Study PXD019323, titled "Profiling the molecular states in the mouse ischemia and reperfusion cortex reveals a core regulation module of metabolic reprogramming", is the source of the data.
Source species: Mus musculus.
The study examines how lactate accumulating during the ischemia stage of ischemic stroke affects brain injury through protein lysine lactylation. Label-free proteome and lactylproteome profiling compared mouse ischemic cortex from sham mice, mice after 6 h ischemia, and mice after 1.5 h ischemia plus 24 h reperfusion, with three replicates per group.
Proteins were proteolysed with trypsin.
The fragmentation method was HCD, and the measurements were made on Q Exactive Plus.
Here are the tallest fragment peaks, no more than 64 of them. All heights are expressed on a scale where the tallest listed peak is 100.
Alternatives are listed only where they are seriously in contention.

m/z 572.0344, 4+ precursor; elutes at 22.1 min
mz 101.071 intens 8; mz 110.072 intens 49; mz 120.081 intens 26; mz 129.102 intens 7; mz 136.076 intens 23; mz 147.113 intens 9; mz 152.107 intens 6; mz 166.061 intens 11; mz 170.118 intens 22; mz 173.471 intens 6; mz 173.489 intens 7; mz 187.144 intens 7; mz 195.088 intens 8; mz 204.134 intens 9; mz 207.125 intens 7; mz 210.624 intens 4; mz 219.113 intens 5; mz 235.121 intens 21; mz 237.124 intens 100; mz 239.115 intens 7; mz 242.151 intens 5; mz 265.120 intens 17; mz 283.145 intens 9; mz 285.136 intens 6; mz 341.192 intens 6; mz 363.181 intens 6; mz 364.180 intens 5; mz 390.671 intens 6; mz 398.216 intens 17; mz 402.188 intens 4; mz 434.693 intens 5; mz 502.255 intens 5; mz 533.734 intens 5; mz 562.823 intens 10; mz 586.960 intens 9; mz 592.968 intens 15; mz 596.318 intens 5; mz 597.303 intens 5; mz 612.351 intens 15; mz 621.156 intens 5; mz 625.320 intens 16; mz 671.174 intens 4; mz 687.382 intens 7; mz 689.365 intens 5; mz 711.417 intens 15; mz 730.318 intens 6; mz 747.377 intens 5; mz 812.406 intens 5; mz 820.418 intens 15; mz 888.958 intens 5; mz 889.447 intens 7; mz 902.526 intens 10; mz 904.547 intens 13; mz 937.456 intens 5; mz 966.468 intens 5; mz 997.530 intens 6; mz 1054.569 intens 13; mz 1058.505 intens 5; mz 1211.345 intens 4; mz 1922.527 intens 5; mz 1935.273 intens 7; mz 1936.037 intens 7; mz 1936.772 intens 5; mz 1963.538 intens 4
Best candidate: TYFPHFDVSHGSAQVK(hib)GHGK (0.90)
Molecular formula: C104H149N29O30 | Calculated mass: 2284.1025 Da | Precursor mass error: +2.6 ppm | Neutral mass: 2284.108 Da | Residues whose order the peaks leave open: T1-Y2, F6-D7, V8-S9, S12-Q14
Explained peaks: {"147.113": "y1", "204.134": "y2", "341.192": "y3", "398.216": "y4", "612.351": "y5", "711.417": "y6", "997.530": "y9", "1054.569": "y10", "596.318": "y11++", "689.365": "y13++", "820.418": "y15++", "888.958": "y16++", "592.968": "y16+++", "937.456": "y17++", "625.320": "y17+++", "265.120": "b2", "129.102": "y1-H2O", "237.124": "a2", "195.088": "internal-HG", "207.125": "internal-PH-CO", "235.121": "internal-PH", "285.136": "internal-HF", "101.071": "Q immonium", "110.072": "H immonium", "120.081": "F immonium", "136.076": "Y immonium"}